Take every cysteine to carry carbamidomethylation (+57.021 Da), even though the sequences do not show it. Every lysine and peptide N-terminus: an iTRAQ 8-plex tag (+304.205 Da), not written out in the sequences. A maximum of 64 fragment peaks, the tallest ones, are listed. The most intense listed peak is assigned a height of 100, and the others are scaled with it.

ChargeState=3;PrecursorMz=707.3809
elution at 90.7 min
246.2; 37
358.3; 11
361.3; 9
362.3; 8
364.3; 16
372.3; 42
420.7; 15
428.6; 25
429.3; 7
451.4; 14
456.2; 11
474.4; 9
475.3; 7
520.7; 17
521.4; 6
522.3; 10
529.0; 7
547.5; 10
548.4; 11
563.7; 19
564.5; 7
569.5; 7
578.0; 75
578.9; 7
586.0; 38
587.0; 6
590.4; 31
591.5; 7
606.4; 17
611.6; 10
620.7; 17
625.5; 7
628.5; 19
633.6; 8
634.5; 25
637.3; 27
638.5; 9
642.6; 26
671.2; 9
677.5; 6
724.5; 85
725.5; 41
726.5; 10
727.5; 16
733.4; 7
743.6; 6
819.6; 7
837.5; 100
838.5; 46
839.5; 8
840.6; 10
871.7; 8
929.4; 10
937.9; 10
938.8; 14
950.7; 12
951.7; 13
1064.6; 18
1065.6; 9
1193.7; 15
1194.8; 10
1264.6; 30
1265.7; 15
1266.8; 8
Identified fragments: 246.2 is y2+ | 361.3 is y3+ | 372.3 is b4++ | 474.4 is y4+ | 529.0 is b7++ | 586.0 is b8++ | 590.4 is b3+ | 591.5 is b3+ isotope | 637.3 is y5+ | 638.5 is y5+ isotope | 642.6 is b9++ | 724.5 is y6+ | 725.5 is y6+ isotope | 733.4 is b11-H2O++ | 743.6 is b4+ | 837.5 is y7+ | 838.5 is y7+ isotope | 937.9 is b14++ | 950.7 is y8+ | 1064.6 is y9+ | 1065.6 is y9+ isotope | 1193.7 is y10+ | 1194.8 is y10+ isotope | 1264.6 is y11+ | 1265.7 is y11+ isotope
Best candidate: GLDH[+15.9949]IAENILSYLDAR (confidence 70%); or anything else (confidence 30%)

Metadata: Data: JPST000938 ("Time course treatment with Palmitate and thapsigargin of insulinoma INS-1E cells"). Sample origin: Rattus rattus. Recorded for this sample: material: INS-1E insulinoma cells; strain: INS-1E. Cleavage enzyme: trypsin. Instrument: LTQ Orbitrap Velos; fragmentation: CID. Fragments were measured at unit resolution, so match them within 0.5 m/z.